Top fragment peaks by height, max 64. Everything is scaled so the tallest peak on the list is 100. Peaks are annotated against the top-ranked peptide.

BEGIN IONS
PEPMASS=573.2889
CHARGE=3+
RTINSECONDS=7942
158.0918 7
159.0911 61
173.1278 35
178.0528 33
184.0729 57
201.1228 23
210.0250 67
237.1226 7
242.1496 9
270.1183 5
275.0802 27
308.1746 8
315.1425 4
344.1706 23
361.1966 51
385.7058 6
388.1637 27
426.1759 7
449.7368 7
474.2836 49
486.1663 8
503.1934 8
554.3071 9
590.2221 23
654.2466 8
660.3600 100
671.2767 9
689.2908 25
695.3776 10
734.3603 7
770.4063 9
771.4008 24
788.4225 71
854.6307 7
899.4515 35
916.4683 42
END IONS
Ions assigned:
361.1966,y2
474.2836,y3
660.3600,y4
788.4225,y5
916.4683,y6
275.0802,b2
388.1637,b3
503.1934,b4
590.2221,b5
689.2908,b6
158.0918,y1-17
344.1706,y2-17
899.4515,y6-17
770.4063,y12-18(2+)
486.1663,b4-17
671.2767,b6-18
242.1496,internal-LQ
315.1425,internal-QW
159.0911,imm W
Best hit: C[+57.0215]NLDSVLQQWIWR (high)
Mods: carbamidomethylation on C1
Elemental formula: C77H116N22O21S
Error: +2.5 ppm
Share of listed intensity explained: 65%
Backbone bonds with an ion: 10 of 12
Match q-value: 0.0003
Residues the ladder does not order: C1-N2, W12-R13

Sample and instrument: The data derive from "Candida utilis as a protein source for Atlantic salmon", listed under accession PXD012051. Organism(s): Salmo salar. The sample: material: blood plasma. Digested with trypsin. Acquisition was done on Q Exactive.